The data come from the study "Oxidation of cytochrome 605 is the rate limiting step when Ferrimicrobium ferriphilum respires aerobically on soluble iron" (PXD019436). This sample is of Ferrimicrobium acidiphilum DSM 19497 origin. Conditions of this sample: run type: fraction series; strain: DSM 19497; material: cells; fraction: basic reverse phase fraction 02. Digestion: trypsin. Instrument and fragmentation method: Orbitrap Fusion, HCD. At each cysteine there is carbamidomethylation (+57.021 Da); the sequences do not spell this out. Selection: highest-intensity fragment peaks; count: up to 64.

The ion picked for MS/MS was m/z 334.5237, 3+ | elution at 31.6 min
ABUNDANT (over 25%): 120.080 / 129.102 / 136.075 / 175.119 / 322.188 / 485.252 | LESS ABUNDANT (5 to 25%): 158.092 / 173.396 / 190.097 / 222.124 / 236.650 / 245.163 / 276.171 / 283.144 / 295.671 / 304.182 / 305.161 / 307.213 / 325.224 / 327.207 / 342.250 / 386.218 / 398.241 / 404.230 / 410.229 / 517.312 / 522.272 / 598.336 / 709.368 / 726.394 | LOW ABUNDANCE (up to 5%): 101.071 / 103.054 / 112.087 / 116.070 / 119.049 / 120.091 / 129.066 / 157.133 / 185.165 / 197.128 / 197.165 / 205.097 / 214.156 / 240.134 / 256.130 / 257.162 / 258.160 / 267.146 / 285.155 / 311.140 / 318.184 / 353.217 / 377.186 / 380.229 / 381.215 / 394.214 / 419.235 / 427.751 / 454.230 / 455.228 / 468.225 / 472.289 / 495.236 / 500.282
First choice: FKQLYFR 0.99
Elemental formula: C50H72N12O10; Calculated mass: 1000.5494 Da; Error: -0.2 ppm; Backbone bonds with an ion: 6 of 6; Observed mass: 1000.549 Da; Termini: one end was not made by the enzyme
Ions assigned: y2+ 322.188, imm F 120.080, imm Y 136.075, y3+ 485.252, y1+ 175.119, b3+ 404.230, b2+ 276.171, y4+ 598.336, y2-NH3+ 305.161, y5+ 726.394, y5-NH3+ 709.368, y1-NH3+ 158.092, int YF-CO 283.144, b4+ 517.312, b3-H2O+ 386.218, imm Q 101.071, y3-NH3+ 468.225, b2-H2O+ 258.160, y6++ 427.751, int KQ 257.162, int YF 311.140, b4-NH3+ 500.282, imm R-NH3 112.087, y6-NH3++ 419.235